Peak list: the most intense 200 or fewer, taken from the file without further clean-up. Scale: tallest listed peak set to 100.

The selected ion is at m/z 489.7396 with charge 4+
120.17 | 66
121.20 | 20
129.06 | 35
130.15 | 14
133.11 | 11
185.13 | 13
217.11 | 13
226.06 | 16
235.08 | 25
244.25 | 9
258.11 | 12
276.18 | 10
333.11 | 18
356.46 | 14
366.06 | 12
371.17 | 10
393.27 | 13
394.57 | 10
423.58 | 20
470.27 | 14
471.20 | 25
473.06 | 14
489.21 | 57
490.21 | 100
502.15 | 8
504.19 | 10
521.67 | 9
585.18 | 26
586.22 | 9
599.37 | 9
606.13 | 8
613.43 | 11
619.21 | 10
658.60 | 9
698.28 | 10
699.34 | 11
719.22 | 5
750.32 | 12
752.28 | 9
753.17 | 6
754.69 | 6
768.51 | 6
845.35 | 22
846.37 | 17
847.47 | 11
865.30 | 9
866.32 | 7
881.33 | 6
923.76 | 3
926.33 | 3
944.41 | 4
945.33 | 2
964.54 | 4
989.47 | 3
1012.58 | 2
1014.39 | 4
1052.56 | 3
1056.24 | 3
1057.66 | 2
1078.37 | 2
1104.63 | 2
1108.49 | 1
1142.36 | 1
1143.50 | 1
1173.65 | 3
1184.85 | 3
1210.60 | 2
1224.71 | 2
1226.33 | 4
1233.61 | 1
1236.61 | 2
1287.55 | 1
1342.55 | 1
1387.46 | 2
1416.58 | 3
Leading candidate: FDMDKFDLVFIDHWK
Match probability: 0.99
Elemental formula: C94H130N20O24S; Calculated mass: 1954.9288 Da; Bond coverage: 8 of 14; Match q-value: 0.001; Observed mass: 1954.929 Da; Order taken from the database: F1-M3, D4-D7, W14-K15
Annotated peaks: 120.17 = imm. F; 129.06 = y1-H2O; 585.18 = y4; 235.08 = a2; 845.35 = y6; 423.58 = y6²⁺; 333.11 = y2; 470.27 = y3; 473.06 = y7²⁺; 366.06 = a3; 619.21 = b5-H2O; 698.28 = y5; 521.67 = y12³⁺; 586.22 = y4 isotope; 881.33 = b7-H2O; 944.41 = y7; 926.33 = y7-H2O; 945.33 = y7 isotope; 1057.66 = y8; 1012.58 = b8

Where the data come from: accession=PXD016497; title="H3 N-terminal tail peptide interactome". Material from Xenopus laevis was analysed. Recorded for this sample: material: egg extract; extract: biotinylated H3.3 N-terminal tail peptide pull-down, streptavidin beads. The enzyme used for digestion was trypsin. Acquired on Orbitrap Fusion with HCD. Low-resolution MS/MS; allow 0.5 m/z on fragment masses.